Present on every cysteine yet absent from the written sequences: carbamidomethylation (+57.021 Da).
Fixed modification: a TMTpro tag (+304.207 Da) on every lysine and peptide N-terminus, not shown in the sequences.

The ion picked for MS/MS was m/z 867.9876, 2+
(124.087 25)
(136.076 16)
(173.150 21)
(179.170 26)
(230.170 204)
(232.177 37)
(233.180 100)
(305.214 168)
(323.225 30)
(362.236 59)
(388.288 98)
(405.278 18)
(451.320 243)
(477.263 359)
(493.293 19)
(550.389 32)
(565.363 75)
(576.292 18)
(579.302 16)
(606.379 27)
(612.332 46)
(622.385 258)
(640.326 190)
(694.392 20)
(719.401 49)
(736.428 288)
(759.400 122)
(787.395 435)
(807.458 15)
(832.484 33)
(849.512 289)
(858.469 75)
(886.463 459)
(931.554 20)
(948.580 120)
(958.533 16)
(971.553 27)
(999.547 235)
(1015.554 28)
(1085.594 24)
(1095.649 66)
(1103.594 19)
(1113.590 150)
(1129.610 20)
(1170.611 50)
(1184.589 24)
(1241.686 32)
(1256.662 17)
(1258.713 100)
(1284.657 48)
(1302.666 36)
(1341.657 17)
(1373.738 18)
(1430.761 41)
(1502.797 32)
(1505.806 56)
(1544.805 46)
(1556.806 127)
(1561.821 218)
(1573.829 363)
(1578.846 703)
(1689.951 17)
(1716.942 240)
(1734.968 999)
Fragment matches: {"451.320": "y_1", "565.363": "y_2", "622.385": "y_3", "736.428": "y_4", "849.512": "y_5", "948.580": "y_6", "1095.649": "y_7", "1258.713": "y_8", "1373.738": "y_9", "362.236": "b_1", "477.263": "b_2", "640.326": "b_3", "787.395": "b_4", "886.463": "b_5", "999.547": "b_6", "1113.590": "b_7", "1170.611": "b_8", "1284.657": "b_9", "719.401": "y_4-NH3", "832.484": "y_5-NH3", "931.554": "y_6-NH3", "1241.686": "y_8-NH3", "612.332": "a_3", "759.400": "a_4", "858.469": "a_5", "971.553": "a_6", "1085.594": "a_7", "1256.662": "a_9", "1734.968": "p", "136.076": "Imm-Y", "305.214": "tag ion"}
Potential peptides:
1) GDYFVLNGNK - 99%
Mods: only the fixed ones
Calculated monoisotopic mass: 1733.9598 Da
Precursor mass error: +0.5 ppm
Matched intensity: 65%
Source protein: short-chain acyl-CoA dehydrogenase (IVD, A0A9F2NCR0)
Neutral mass: 1733.961 Da
Order not fixed by the main ion series: none

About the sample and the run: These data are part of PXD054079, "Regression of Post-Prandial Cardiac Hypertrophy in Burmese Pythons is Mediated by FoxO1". The sample was prepared from Python bivittatus. Sample conditions: material: heart ventricle tissue; mixed: pooled feeding timepoints (TMT multiplex). Enzymatic digestion was performed using trypsin. MS/MS acquired on Q Exactive HF-X. Fragment m/z values are singly charged equivalents where a charge could be assigned, and as recorded otherwise.